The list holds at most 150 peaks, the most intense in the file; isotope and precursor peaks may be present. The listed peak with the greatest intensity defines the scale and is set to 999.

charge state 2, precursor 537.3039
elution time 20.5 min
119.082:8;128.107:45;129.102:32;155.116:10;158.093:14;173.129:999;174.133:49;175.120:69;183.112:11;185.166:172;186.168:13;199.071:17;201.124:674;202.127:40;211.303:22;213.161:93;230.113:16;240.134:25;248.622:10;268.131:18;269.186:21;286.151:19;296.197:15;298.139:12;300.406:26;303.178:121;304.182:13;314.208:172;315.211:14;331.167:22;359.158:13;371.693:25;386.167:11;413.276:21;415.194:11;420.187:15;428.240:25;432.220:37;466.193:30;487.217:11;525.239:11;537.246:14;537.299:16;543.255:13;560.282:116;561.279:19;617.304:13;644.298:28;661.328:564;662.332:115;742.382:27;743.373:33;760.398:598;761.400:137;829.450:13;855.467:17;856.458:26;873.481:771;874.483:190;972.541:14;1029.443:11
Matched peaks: 158.09 y1-17 | 173.13 a2 | 174.13 a2+i | 175.12 y1 | 183.11 b2-18 | 185.17 int VI-28 | 186.17 int VI-28+i | 201.12 b2 | 202.13 b2+i | 213.16 int VI | 230.11 int TQ | 286.15 y2-17 | 296.20 b3-18 | 303.18 y2 | 304.18 y2+i | 314.21 b3 | 315.21 b3+i | 331.17 y5(2+) | 359.16 int TQE | 371.69 y6-18(2+) | 386.17 int QEQ | 413.28 b4 | 415.19 y3-17 | 428.24 y7-18(2+) | 432.22 y3 | 487.22 int TQEQ | 537.30 precursor(2+) | 543.26 y4-17 | 560.28 y4 | 644.30 y5-17 | 661.33 y5 | 662.33 y5+i | 742.38 y6-18 | 743.37 y6-17 | 760.40 y6 | 761.40 y6+i | 855.47 y7-18 | 856.46 y7-17 | 873.48 y7 | 874.48 y7+i | 972.54 y8
Peptide: TVIVTQEQR
Confidence: confident
Also possible: none
Mods: none | Error: +5.2 ppm | Bond coverage: 8 of 8 | From protein: Phosphoenolpyruvate carboxykinase, cytosolic [GTP] (PCK1, P35558) | Protein positions: 92-100 | Organism: Homo sapiens | Neutral mass: 1072.593 Da

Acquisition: This sample is of Homo sapiens origin. The peptides result from digestion with trypsin. Spectra were acquired by HCD fragmentation; the instrument was Q Exactive.